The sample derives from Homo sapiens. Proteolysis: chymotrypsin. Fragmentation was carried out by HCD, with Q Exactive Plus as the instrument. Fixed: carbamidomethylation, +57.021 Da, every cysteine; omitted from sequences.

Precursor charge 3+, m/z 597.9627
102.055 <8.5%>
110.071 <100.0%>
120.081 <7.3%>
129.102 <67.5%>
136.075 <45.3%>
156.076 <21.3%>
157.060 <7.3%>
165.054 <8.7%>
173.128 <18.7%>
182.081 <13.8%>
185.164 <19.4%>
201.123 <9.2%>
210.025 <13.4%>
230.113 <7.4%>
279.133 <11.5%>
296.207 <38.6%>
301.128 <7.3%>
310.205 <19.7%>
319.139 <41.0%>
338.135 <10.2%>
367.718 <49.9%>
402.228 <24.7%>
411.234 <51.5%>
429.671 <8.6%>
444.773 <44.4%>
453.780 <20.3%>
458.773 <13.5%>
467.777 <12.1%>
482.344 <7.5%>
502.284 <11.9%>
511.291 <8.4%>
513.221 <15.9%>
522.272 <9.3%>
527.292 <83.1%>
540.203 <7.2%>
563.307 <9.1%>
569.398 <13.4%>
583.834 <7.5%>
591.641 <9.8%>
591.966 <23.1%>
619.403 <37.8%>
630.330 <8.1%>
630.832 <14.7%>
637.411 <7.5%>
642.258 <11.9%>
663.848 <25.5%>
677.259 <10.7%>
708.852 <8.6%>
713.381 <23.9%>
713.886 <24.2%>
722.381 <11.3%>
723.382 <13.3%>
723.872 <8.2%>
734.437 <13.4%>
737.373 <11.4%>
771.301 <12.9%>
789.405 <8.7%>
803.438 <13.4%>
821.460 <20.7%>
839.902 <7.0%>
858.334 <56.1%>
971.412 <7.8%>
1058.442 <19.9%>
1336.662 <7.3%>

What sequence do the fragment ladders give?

The uncharged mass of the precursor at m/z 597.9627 (3+) is 1790.866 Da.

With water plus a proton (19.018) as the starting point, the y ladder from the C-terminus reads:
y1 182.081: +163.063 = Y
y2 319.139: +137.058 = H
y4 513.221: +194.082 = a gap that fits G + H (order open)
y5 642.258: +129.037 = E
y6 771.301: +129.043 = E
y7 858.334: +87.033 = S
y8 971.412: +113.078 = L/I
y9 1058.442: +87.030 = S
Remainder from the last y ion to MH+: 733.43 = an unread stretch

With a proton (1.007) as the starting point, the b ladder from the N-terminus reads:
b ion 482.344: +481.337 = an unread stretch
b ion 619.403: +137.059 = H
b ion 821.460: +202.057 = a gap that fits D + S (order open)

Given the precursor mass, the b ion at 619.403 and the y ion at 1058.442 break bonds that are 115.04 apart: D

These steps get as far as [481.337]HDSLSEE[194.082]HY, leaving the gaps open. Mass does not tell L from I, so L stands for either.

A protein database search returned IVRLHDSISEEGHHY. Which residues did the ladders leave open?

481.337 = IVRL (calculated 481.338)
194.082 = GH (calculated 194.080)
Whole peptide: calculated 1790.870 Da, measured 1790.866.

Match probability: 99%
Labelled peaks: 102.055 Imm-E, 110.071 Imm-H, 136.075 Imm-Y, 173.128 SI-CO internal, 182.081 y1+, 185.164 a2+, 201.123 SI internal, 301.128 y2-H2O+, 310.205 b5++, 319.139 y2+, 367.718 b6++, 402.228 b7-H2O++, 411.234 b7++, 429.671 y7++, 458.773 b8-H2O++, 467.777 b8++, 482.344 b4+, 502.284 b9-H2O++, 511.291 b9++, 513.221 y4+, 619.403 b5+, 642.258 y5+, 737.373 b13++, 771.301 y6+, 821.460 b7+, 839.902 y14++, 858.334 y7+, 971.412 y8+, 1058.442 y9+